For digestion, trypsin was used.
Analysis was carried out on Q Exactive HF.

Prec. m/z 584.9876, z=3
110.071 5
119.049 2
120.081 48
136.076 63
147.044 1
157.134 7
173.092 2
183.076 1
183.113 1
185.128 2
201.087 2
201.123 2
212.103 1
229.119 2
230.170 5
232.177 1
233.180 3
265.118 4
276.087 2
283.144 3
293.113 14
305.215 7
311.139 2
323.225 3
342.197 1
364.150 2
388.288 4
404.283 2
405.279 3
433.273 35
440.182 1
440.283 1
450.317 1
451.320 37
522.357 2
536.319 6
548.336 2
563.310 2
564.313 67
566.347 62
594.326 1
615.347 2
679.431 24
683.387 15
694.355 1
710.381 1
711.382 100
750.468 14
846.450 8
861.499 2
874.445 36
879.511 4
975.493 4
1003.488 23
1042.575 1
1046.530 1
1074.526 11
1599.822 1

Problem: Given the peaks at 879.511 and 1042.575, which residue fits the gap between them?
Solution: Difference 163.064, in line with tyrosine (Y) (residue mass 163.063).

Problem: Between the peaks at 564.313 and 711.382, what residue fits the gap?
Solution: For a gap of 147.069, the match is phenylalanine (F), with residue mass 147.068.

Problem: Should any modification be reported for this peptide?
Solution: Yes, a TMTpro tag on the N-terminus and a TMTpro tag on K9.

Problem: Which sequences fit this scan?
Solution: [TMTpro]-QMFYEALDK[TMTpro] [0.99]

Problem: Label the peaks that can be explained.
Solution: b3 at 711.382; b2 at 564.313; immonium Y at 136.076; y2 at 566.347; immonium F at 120.081; y1 at 451.320; b4 at 874.445; b1 at 433.273; y3 at 679.431; b5 at 1003.488; a3 at 683.387; y4 at 750.468; internal YE at 293.113; b6 at 1074.526; a4 at 846.450; tag ion at 305.215; internal AL-CO at 157.134; a2 at 536.319; y5 at 879.511; internal YE-CO at 265.118; a5 at 975.493; a1 at 405.279; internal FY-CO at 283.144; y2-H2O at 548.336; internal AL at 185.128; internal EA-CO at 173.092; internal FY at 311.139; internal LD at 229.119; y5-H2O at 861.499; internal YEA at 364.150; internal EA at 201.087; internal LD-CO at 201.123; b3-NH3 at 694.355; a6 at 1046.530; internal FYE at 440.182; internal EA-H2O at 183.076; y6 at 1042.575

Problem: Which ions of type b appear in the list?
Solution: b1, b2, b3, b4, b5 and b6.

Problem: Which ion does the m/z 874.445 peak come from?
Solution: What appears at m/z 874.445 is b4, namely the first 4 residues (QMFY), charge 1+.

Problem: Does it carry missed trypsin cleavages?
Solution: None.